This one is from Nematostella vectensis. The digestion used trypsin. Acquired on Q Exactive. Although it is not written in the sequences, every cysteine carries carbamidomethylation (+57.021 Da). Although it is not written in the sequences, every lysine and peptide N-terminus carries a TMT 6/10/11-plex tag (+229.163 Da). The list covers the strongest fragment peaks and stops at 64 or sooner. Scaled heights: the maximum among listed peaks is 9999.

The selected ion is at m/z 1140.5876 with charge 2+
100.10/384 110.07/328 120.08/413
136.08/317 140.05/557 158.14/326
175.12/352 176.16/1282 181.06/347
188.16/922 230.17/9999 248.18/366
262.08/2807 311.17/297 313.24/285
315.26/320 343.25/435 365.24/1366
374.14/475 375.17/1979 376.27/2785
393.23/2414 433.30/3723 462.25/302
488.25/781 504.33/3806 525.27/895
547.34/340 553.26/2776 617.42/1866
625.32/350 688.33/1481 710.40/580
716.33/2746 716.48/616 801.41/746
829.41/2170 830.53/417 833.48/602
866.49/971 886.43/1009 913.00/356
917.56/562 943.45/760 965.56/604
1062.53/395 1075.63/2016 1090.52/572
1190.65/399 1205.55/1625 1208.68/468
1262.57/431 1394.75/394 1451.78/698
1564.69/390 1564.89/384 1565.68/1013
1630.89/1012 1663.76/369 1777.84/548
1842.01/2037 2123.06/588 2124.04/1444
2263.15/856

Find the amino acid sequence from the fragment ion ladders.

Precursor neutral mass is 2279.161 Da (m/z 1140.5876, charge state 2+).

Start at 19.018 (water plus a proton) and follow the y series from the C-terminus:
y1 376.27: +357.25 = K(+229.16)
y2 433.30: +57.03 = G
y3 504.33: +71.03 = A
y4 617.42: +113.09 = L/I
y5 716.48: +99.06 = V
y6 830.53: +114.05 = N
y7 917.56: +87.03 = S
y9 1075.63: +158.07 = possibly A + S, or G + T (order not shown)
y10 1190.65: +115.02 = D
y12 1394.75: +204.10 = possibly F + G (order not shown)
Last y ion to MH+: 885.42 = unidentified residues

Series: b; read from: N-terminus; start: a proton (1.007):
b1 393.23: +392.22 = Y with the terminal +229.16
b2 553.26: +160.03 = C(+57.02)
b3 716.33: +163.07 = Y
b4 829.41: +113.08 = L/I
b5 886.43: +57.02 = G
b6 943.45: +57.02 = G
b7 1090.52: +147.07 = F
b8 1205.55: +115.03 = D
b9 1262.57: +57.02 = G
b? 1564.69: +302.12 = unidentified residues
b? 1663.76: +99.07 = V

Given the precursor mass, the b ion at 1262.57 and the y ion at 917.56 break bonds that are 101.05 apart: T

The matching sequence is YCYLGGFDGTSNVLAGK, which has a calculated mass of 2279.166 Da. The ladders do not distinguish L from I.

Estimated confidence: 0.99
Fragment annotation:
imm. F: 120.08
imm. Y: 136.08
whole tag: 230.17
a1: 365.24
y1: 376.27
b1: 393.23
y2: 433.30
y3: 504.33
a2: 525.27
b2: 553.26
y4: 617.42
a3: 688.33
b3: 716.33
y5: 716.48
a4: 801.41
b4: 829.41
y6: 830.53
b5: 886.43
y7: 917.56
b6: 943.45
a7: 1062.53
y9: 1075.63
b7: 1090.52
y10: 1190.65
b8: 1205.55
b9: 1262.57
y12: 1394.75
b12: 1564.69
b13: 1663.76